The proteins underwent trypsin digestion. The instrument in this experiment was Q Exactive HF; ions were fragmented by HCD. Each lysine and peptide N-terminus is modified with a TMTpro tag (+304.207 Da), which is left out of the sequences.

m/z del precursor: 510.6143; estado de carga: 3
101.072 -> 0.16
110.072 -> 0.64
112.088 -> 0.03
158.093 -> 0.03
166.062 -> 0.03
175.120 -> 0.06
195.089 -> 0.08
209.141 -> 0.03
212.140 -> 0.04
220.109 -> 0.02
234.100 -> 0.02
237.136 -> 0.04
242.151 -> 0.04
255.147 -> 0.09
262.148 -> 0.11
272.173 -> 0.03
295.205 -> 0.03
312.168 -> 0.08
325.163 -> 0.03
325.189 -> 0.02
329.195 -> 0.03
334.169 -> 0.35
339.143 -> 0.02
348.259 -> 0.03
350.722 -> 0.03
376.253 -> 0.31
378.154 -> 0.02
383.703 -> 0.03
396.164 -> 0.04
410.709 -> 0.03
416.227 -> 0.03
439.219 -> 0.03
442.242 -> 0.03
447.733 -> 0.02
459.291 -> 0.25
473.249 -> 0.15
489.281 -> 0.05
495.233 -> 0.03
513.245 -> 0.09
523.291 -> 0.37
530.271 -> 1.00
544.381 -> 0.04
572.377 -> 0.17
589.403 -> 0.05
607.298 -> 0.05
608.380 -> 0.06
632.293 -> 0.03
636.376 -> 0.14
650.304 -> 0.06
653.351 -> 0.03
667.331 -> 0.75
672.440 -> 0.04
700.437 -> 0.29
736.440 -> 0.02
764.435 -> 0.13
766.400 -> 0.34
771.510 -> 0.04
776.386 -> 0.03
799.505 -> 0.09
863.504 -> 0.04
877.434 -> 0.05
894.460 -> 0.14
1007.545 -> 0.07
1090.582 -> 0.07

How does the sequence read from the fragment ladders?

The precursor has m/z 510.6143 and charge 3+, which gives a neutral mass of 1528.821 Da.

y series | from C-terminus | start H2O + H+ (19.018):
y1 175.120: +156.102 = R
y2 272.173: +97.053 = P
y3 329.195: +57.022 = G
y4 416.227: +87.032 = S
y5 473.249: +57.022 = G
y6 530.271: +57.022 = G
y7 667.331: +137.060 = H
y8 766.400: +99.069 = V
y9 894.460: +128.060 = Q
y10 1007.545: +113.085 = L/I
What remains between the final y ion and the whole peptide (MH+)? 522.28 = perhaps A + M(+15.99), or M + S, after taking off the terminal +304.21 (order unknown)

b series, reading in from the N-terminus, initial value a proton (1.007):
b1 376.253: +375.246 = A with the terminal +304.21
b2 523.291: +147.038 = M(+15.99)
b3 636.376: +113.085 = L/I
b4 764.435: +128.059 = Q
b5 863.504: +99.069 = V

The spectrum matches AM[Oxidation]LQVHGGSGPR, whose calculated mass is 1528.810 Da. Caveat: nothing in these steps tells L from I.

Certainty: confident, 99%
Fragment matches:
imm. Q 101.07
imm. H 110.07
imm. R-NH3 112.09
y1-NH3 158.09
y1 175.12
internal-HG 195.09
internal-VH-CO 209.14
internal-VH 237.14
internal-LQ 242.15
y2-NH3 255.15
y2 272.17
y3-NH3 312.17
y7-H2O 2+ 325.16
y3 329.20
y7 2+ 334.17
internal-HGGS 339.14
a1 348.26
b1 376.25
y8 2+ 383.70
y4 416.23
y9-NH3 2+ 439.22
y9 2+ 447.73
b2-CH4SO 459.29
y5 473.25
parent-CH4SO 3+ 489.28
y6-NH3 513.25
b2 523.29
y6 530.27
b3-CH4SO 572.38
a3 608.38
b3 636.38
y7-NH3 650.30
y7 667.33
b4-CH4SO 700.44
a4 736.44
b4 764.44
y8 766.40
b5-CH4SO 799.51
b5 863.50
y9-NH3 877.43
y9 894.46
y10 1007.55
y11-CH4SO 1090.58